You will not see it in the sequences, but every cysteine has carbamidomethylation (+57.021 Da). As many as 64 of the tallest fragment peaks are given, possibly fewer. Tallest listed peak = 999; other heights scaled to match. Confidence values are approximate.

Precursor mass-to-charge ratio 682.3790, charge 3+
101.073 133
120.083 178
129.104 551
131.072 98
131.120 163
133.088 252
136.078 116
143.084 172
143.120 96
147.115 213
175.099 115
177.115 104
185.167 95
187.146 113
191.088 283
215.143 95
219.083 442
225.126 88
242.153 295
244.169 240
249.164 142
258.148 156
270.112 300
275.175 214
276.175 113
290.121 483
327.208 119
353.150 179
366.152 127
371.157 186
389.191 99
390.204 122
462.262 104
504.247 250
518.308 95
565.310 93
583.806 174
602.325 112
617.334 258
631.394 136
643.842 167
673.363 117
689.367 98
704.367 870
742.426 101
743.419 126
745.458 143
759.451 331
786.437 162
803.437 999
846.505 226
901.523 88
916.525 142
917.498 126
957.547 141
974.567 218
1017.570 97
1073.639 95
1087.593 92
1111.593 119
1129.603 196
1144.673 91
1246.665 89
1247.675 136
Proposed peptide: FKELLQPGDTIVSLNDQK
Probability: 0.99
Mods: none | Molecular formula: C91H149N23O30 | Explained intensity: 48% | Backbone bonds with an ion: 13 of 17 | Organism: Carnobacterium divergens | Order taken from the database: F1-K2, E3-L4, P7-D9
Fragment matches:
101.073 133 Imm-Q
120.083 178 Imm-F
129.104 551 y1-18
131.072 98 unassigned
131.120 163 unassigned
133.088 252 unassigned
136.078 116 unassigned
143.084 172 unassigned
143.120 96 unassigned
147.115 213 y1
175.099 115 unassigned
177.115 104 unassigned
185.167 95 unassigned
187.146 113 unassigned
191.088 283 unassigned
215.143 95 unassigned
219.083 442 unassigned
225.126 88 unassigned
242.153 295 unassigned
244.169 240 unassigned
249.164 142 unassigned
258.148 156 y2-17
270.112 300 PGD internal
275.175 214 y2
276.175 113 b2
290.121 483 unassigned
327.208 119 unassigned
353.150 179 unassigned
366.152 127 unassigned
371.157 186 unassigned
389.191 99 unassigned
390.204 122 y3
462.262 104 unassigned
504.247 250 y4
518.308 95 b4
565.310 93 b10(2+)
583.806 174 unassigned
602.325 112 unassigned
617.334 258 y5
631.394 136 b5
643.842 167 y12(2+)
673.363 117 unassigned
689.367 98 unassigned
704.367 870 y6
742.426 101 b6-17
743.419 126 unassigned
745.458 143 unassigned
759.451 331 b6
786.437 162 unassigned
803.437 999 y7
846.505 226 unassigned
901.523 88 unassigned
916.525 142 y8
917.498 126 unassigned
957.547 141 unassigned
974.567 218 unassigned
1017.570 97 y9
1073.639 95 unassigned
1087.593 92 unassigned
1111.593 119 b10-18
1129.603 196 b10
1144.673 91 unassigned
1246.665 89 unassigned
1247.675 136 unassigned

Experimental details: Experimental condition: material: bacterial cells; medium: meat simulation medium; time: exponential growth phase. The digest was prepared with trypsin. Peptides were fragmented with HCD and the spectra were recorded on Q Exactive HF-X.